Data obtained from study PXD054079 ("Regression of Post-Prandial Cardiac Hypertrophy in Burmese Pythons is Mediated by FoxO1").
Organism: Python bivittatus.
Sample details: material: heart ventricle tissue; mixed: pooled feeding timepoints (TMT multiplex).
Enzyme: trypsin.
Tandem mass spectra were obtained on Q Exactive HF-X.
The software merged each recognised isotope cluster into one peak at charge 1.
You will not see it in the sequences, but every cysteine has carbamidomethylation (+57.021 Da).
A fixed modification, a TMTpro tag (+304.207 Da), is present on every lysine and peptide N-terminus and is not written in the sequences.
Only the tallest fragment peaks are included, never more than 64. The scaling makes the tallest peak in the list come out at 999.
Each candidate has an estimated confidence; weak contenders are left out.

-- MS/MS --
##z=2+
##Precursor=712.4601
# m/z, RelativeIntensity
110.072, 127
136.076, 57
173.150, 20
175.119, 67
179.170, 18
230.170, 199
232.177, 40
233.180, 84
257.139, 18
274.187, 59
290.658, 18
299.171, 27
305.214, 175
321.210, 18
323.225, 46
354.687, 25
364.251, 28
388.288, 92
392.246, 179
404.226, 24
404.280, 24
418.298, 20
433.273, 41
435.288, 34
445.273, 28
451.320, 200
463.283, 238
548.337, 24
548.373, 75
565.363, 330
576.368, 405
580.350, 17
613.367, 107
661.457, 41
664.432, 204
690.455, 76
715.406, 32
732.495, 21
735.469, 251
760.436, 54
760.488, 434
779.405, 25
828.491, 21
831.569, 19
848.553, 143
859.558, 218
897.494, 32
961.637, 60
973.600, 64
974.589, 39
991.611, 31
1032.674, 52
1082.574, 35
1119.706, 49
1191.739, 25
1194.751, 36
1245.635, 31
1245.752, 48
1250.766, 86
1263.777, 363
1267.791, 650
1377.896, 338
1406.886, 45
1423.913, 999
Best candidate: SALLAVNK [99%]
Modifications: only the fixed ones; Matched intensity: 57%; Protein's organism: Python bivittatus; Order not fixed by the main ion series: none
Identified fragments: cleaved tag at 305.214 | a1 at 364.251 | b1 at 392.246 | a2 at 435.288 | b2-H2O at 445.273 | y1 at 451.320 | b2 at 463.283 | y2-NH3 at 548.337 | a3 at 548.373 | y2 at 565.363 | b3 at 576.368 | y3 at 664.432 | a5 at 732.495 | y4 at 735.469 | b5 at 760.488 | a6 at 831.569 | y5 at 848.553 | b6 at 859.558 | y6 at 961.637 | b7 at 973.600 | b7 isotope at 974.589 | y7 at 1032.674 | precursor at 1423.913